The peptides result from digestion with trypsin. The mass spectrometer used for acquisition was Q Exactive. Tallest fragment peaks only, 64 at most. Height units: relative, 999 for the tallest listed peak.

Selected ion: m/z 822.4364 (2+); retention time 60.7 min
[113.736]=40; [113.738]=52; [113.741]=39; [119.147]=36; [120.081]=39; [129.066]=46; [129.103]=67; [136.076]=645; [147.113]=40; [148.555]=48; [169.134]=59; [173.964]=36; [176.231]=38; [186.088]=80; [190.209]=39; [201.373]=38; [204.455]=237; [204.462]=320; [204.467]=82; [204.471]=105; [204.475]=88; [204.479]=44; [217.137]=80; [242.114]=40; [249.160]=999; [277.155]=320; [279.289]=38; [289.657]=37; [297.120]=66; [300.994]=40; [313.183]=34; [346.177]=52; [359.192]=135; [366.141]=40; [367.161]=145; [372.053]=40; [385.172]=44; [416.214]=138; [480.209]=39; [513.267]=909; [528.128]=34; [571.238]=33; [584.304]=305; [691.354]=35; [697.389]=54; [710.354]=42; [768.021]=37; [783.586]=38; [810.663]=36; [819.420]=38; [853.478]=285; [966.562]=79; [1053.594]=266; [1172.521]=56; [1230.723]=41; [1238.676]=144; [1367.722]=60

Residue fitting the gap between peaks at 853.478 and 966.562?
The interval measures 113.084 and matches leucine or isoleucine (L/I), residue mass 113.084.

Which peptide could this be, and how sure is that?
1) YIEGQSIGVIAPGPDK	99%

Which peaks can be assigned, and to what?
129.103 [y1-H2O] | 136.076 [immonium Y] | 147.113 [y1] | 186.088 [GQ internal] | 249.160 [a2] | 277.155 [b2] | 359.192 [y3] | 367.161 [PGPD internal] | 416.214 [y4] | 513.267 [y5] | 584.304 [y6] | 697.389 [y7] | 853.478 [y9] | 966.562 [y10] | 1053.594 [y11] | 1238.676 [y13] | 1367.722 [y14]